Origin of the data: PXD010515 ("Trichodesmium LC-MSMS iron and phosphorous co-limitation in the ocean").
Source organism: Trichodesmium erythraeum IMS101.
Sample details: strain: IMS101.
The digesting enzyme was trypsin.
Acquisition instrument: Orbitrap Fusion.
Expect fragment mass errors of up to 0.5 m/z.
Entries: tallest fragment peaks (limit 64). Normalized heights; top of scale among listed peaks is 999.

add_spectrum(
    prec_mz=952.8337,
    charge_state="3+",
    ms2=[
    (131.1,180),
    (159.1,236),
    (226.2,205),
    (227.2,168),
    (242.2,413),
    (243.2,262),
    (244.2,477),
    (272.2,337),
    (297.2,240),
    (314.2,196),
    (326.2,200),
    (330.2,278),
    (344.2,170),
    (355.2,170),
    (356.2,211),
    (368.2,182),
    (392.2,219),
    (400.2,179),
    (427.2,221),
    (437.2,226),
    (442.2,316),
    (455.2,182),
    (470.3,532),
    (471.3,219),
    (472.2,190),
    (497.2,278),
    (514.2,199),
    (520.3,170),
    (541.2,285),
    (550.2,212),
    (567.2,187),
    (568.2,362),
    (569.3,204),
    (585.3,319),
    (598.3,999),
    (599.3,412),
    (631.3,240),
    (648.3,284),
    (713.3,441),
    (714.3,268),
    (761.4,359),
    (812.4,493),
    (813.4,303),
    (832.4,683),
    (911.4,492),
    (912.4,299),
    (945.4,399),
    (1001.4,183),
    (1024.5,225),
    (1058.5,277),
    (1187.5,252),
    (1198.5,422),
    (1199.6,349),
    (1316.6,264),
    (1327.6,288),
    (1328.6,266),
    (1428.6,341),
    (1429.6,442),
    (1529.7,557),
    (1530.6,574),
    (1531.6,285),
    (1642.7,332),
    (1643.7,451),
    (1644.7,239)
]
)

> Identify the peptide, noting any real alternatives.
SALQNAASIAGMVLTTEC[+71.0371]IVVDKPEPK 90%

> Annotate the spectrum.
131.1 -> a2, 159.1 -> b2, 226.2 -> y2-H2O, 244.2 -> y2, 272.2 -> b3, 355.2 -> y3-H2O, 356.2 -> y3-NH3, 400.2 -> b4, 470.3 -> y4, 471.3 -> y4 iso1, 497.2 -> b5-NH3, 514.2 -> b5, 567.2 -> b6-H2O, 568.2 -> b6-NH3, 585.3 -> b6, 598.3 -> y5, 599.3 -> y5 iso1, 713.3 -> y6, 714.3 -> y6 iso1, 812.4 -> y7, 813.4 -> y7 iso1, 911.4 -> y8, 912.4 -> y8 iso1, 1001.4 -> y18++, 1024.5 -> y9, 1198.5 -> y10, 1199.6 -> y10 iso1, 1327.6 -> y11 or b14, 1428.6 -> y12, 1529.7 -> y13 or b16, 1642.7 -> y14

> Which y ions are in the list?
y2, y4, y5, y6, y7, y8, y9, y10, y12, y14 and y18.